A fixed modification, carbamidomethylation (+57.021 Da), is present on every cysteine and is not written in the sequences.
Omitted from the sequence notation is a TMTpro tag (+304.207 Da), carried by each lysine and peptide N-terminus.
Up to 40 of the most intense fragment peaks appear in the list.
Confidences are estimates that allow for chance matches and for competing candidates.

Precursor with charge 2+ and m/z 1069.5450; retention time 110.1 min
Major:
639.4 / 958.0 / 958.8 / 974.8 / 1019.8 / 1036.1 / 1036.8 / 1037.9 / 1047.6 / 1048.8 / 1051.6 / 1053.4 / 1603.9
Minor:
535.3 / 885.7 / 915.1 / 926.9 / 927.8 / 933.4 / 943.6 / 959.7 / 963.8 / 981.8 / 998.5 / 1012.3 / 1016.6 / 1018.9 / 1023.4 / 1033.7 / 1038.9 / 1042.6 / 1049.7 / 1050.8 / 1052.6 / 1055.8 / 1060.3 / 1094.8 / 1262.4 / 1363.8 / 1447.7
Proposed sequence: unknown
Observed mass: 2137.075 Da

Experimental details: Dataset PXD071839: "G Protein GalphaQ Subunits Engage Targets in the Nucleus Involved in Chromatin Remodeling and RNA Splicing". This sample is of Homo sapiens origin. The protein sample was treated with trypsin for digestion. Instrument and fragmentation method: Orbitrap Fusion, CID. Fragment m/z values are accurate only to about 0.5.